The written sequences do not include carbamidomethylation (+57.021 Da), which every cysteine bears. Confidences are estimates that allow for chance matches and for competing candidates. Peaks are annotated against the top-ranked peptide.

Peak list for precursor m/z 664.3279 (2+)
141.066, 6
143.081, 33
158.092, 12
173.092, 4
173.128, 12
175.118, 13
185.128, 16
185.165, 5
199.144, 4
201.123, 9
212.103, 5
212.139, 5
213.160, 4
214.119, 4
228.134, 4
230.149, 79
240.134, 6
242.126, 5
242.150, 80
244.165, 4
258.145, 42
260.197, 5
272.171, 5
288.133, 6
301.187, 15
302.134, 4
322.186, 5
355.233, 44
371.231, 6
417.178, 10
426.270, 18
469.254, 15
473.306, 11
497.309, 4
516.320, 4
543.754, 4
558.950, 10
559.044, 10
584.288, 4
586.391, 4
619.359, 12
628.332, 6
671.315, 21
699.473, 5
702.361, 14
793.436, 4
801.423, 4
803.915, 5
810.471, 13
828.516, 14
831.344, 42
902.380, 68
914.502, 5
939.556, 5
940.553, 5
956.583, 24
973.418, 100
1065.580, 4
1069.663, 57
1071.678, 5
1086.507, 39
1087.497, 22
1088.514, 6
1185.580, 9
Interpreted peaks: y1 at 175.118; y2 at 322.186; y3 at 469.254; y4 at 584.288; y5 at 671.315; y6 at 831.344; y7 at 902.380; y8 at 973.418; y9 at 1086.507; y9²⁺ at 543.754; y10 at 1185.580; b1 at 143.081; b2 at 242.150; b3 at 355.233; b4 at 426.270; b5 at 497.309; y1-NH3 at 158.092; int LA at 185.128; int VL-CO at 185.165; int VL at 213.160
Hits:
* (carb)-VVLAACSDFFR | high
Modified residues: carbamylation on the N-terminus | Chemical formula: C59H90N16O17S | Calculated mass: 1326.6391 Da | Mass error: +1.6 ppm | Matched intensity: 52% | Cleavages seen: 10 of 10

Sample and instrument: The material is from Homo sapiens. The sample: strain: NB4; material: cells; medium: RPMI-1640; method: label-free nanoLC-MS/MS, Q Exactive, Top10 HCD. The protease used was trypsin. The fragments were produced by HCD.